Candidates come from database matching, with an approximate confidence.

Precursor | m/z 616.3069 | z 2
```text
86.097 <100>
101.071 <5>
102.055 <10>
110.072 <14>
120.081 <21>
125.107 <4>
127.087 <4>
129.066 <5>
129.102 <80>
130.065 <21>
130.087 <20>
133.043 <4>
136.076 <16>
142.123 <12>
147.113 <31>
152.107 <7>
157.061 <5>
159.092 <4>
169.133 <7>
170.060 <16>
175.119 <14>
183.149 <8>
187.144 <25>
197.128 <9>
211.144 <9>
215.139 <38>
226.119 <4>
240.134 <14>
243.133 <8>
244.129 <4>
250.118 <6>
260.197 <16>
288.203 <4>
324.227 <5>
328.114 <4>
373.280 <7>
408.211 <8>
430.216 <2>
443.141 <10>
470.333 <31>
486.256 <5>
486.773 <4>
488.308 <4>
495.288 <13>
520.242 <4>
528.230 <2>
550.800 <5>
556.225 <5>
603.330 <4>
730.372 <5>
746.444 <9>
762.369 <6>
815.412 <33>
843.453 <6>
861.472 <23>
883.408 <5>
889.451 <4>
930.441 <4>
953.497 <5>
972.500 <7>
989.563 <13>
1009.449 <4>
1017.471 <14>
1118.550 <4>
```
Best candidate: LTSDPDDDLLK
Match confidence: firm
Chemical formula: C52H86N12O22
Calculated monoisotopic mass: 1230.5980 Da
Mass error: +1.0 ppm
Explained intensity: 51%
Protein's organism: Dreissena polymorpha
Measured neutral mass: 1230.599 Da
Assignments: 86.097 is imm. L/I; 129.102 is y1-H2O; 130.087 is y1-NH3; 147.113 is y1; 187.144 is a2; 197.128 is b2-H2O; 215.139 is b2; 260.197 is y2; 328.114 is DPD internal; 373.280 is y3; 408.211 is y7^2+; 443.141 is DPDD internal; 488.308 is y4; 556.225 is PDDDL internal; 603.330 is y5; 815.412 is y7; 930.441 is y8; 1017.471 is y9
Probable second peptide in the scan: LEKDFEPLIK (2+), giving 243.133 is b2; 470.333 is y4; 486.256 is b4; 746.444 is y6; 762.369 is b6; 861.472 is y7; 972.500 is b8; 989.563 is y8

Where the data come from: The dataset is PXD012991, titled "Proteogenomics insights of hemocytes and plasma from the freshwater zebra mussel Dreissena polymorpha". Organism(s): Dreissena polymorpha. The digestion used trypsin. The mass spectrometer used for acquisition was Q Exactive.